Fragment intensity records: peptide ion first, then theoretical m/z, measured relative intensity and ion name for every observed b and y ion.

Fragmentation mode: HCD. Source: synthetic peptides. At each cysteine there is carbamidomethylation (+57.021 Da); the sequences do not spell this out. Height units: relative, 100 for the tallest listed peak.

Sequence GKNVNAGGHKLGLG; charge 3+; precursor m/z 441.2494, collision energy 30
'186.124' '100' = b2
'189.123' '11' = y2
'292.661' '4' = b6^2+
'300.167' '11' = b3
'312.695' '13' = y6^2+
'341.206' '10' = y7^2+
'369.716' '16' = y8^2+
'399.235' '4' = b4
'405.235' '17' = y9^2+
'462.257' '21' = y10^2+
'487.324' '18' = y5
'511.791' '22' = y11^2+
'567.312' '11' = b12^2+
'568.812' '46' = y12^2+
'584.315' '15' = b6
'624.383' '10' = y6
'681.404' '11' = y7
'738.426' '22' = y8
'809.463' '17' = y9
'923.506' '24' = y10

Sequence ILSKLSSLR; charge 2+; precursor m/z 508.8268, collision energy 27
'175.119' '8' = y1
'227.175' '33' = b2
'288.203' '2' = y2
'314.207' '8' = b3
'352.227' '9' = y6^2+
'375.235' '5' = y3
'395.743' '79' = y7^2+
'442.302' '5' = b4
'452.285' '58' = y8^2+
'462.267' '32' = y4
'555.386' '7' = b5
'575.351' '51' = y5
'642.419' '1' = b6
'703.446' '15' = y6
'790.478' '100' = y7
'903.562' '8' = y8

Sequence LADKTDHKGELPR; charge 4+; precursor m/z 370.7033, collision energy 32
'136.589' '1' = y2^2+
'175.119' '10' = y1
'185.128' '4' = b2
'272.172' '24' = y2
'300.155' '1' = b3
'350.211' '13' = y6^2+
'385.256' '19' = y3
'394.219' '5' = y10^3+
'418.741' '44' = y7^2+
'428.250' '1' = b4
'432.562' '5' = y11^3+
'455.243' '1' = b8^2+
'456.241' '7' = y12^3+
'476.254' '6' = y8^2+
'514.298' '9' = y4
'526.778' '22' = y9^2+
'548.275' '1' = b10^2+
'571.320' '100' = y5
'590.825' '13' = y10^2+
'648.339' '8' = y11^2+
'699.415' '25' = y6
'836.474' '5' = y7
'951.501' '2' = y8
'1052.548' '1' = y9

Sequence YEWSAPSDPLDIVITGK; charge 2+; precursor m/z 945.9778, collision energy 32
'147.113' '5' = y1
'204.134' '13' = y2
'293.113' '64' = b2
'305.182' '25' = y3
'418.266' '17' = y4
'479.193' '14' = b3
'517.334' '19' = y5
'566.225' '13' = b4
'627.851' '12' = y12^2+
'630.419' '14' = y6
'637.262' '9' = b5
'663.369' '5' = y13^2+
'745.445' '8' = y7
'955.582' '52' = y9
'1070.609' '6' = y10
'1157.641' '9' = y11
'1254.694' '100' = y12
'1325.731' '12' = y13
'1412.763' '13' = y14

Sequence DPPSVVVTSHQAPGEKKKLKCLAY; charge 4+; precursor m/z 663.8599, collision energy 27
'182.081' '16' = y1
'213.087' '41' = b2
'253.118' '5' = y2
'310.140' '12' = b3
'397.172' '3' = b4
'526.233' '3' = y4
'576.352' '4' = y9^2+
'590.994' '3' = y15^3+
'658.336' '4' = b13^2+
'686.710' '5' = y18^3+
'717.911' '14' = y12^2+
'719.733' '19' = y19^3+
'752.756' '10' = y20^3+
'753.429' '25' = y13^2+
'767.412' '4' = y6
'781.767' '25' = y21^3+
'814.118' '100' = y22^3+
'817.458' '5' = y14^2+
'885.988' '5' = y15^2+
'895.507' '5' = y7
'929.504' '7' = y16^2+
'980.028' '21' = y17^2+
'1023.602' '3' = y8
'1029.562' '14' = y18^2+
'1079.096' '14' = y19^2+
'1128.630' '5' = y20^2+
'1172.146' '4' = y21^2+

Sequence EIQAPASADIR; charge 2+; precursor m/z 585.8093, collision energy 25
'175.119' '1' = y1
'243.134' '5' = b2
'288.203' '10' = y2
'365.198' '19' = y7^2+
'371.193' '17' = b3
'400.717' '3' = y8^2+
'403.230' '2' = y3
'442.230' '10' = b4
'464.746' '8' = y9^2+
'474.267' '3' = y4
'521.288' '1' = y10^2+
'561.299' '5' = y5
'632.336' '4' = y6
'729.389' '100' = y7
'800.426' '29' = y8
'928.485' '14' = y9

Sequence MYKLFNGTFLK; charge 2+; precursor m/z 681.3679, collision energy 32
'147.113' '37' = y1
'260.197' '22' = y2
'295.111' '20' = b2
'407.265' '17' = y3
'423.206' '13' = b3
'508.313' '7' = y4
'534.316' '65' = y9^2+
'536.290' '43' = b4
'565.334' '16' = y5
'615.848' '16' = y10^2+
'679.377' '31' = y6
'683.359' '5' = b5
'826.446' '99' = y7
'939.530' '100' = y8
'955.471' '4' = b8
'1067.625' '45' = y9
'1102.539' '4' = b9
'1215.623' '4' = b10
'1230.688' '10' = y10

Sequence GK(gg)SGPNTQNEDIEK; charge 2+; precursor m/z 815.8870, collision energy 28
'147.113' '12' = y1
'276.155' '19' = y2
'300.167' '48' = b2
'387.199' '34' = b3
'389.239' '13' = y3
'444.220' '12' = b4
'504.266' '14' = y4
'541.273' '2' = b5
'594.281' '6' = y10^2+
'621.771' '2' = b11^2+
'622.791' '3' = y11^2+
'633.309' '8' = y5
'655.316' '8' = b6
'666.307' '9' = y12^2+
'678.313' '1' = b12^2+
'742.834' '2' = b13^2+
'747.352' '21' = y6
'756.363' '8' = b7
'787.376' '20' = y13^2+
'875.411' '13' = y7
'884.422' '8' = b8
'976.458' '21' = y8
'998.465' '5' = b9
'1090.501' '5' = y9
'1127.508' '5' = b10
'1187.554' '39' = y10
'1242.535' '8' = b11
'1244.575' '55' = y11
'1331.607' '100' = y12
'1355.619' '10' = b12
'1484.661' '7' = b13